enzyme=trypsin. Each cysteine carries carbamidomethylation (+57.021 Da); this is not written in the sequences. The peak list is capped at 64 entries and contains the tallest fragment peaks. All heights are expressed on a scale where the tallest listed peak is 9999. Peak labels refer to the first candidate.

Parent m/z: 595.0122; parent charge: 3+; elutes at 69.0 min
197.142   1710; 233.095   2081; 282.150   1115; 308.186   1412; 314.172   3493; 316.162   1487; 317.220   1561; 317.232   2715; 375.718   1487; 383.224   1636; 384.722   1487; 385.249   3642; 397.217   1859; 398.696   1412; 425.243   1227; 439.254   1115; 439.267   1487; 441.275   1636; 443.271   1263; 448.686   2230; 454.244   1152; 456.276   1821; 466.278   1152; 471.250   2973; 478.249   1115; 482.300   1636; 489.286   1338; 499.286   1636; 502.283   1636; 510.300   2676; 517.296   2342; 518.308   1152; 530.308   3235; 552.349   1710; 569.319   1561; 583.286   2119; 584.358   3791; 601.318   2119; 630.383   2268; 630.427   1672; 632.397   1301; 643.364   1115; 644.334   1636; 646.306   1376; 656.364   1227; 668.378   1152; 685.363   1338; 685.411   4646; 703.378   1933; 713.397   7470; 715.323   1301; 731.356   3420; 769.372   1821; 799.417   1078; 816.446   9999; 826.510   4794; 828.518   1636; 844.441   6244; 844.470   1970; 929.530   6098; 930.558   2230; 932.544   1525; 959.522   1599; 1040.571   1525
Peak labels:
  317.220 y3 +VAK
  517.296 y5 +EA
  630.383 y6 +L
  826.510 y8 +PV
  584.358 b5
  713.397 b6 +E
  844.441 b7 +M
  499.286 y5-18
  816.446 a7
  314.172 int LEA
Match: ISNIREMLPVLEAVAK (very likely, 90%)
PTMs: none
Elemental formula: C79H139N21O23S
Error: +4.2 ppm
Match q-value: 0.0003
Measured neutral mass: 1782.015 Da
Stretches of unproven order: I1-R5, P9-V10, E12-A13, V14-K16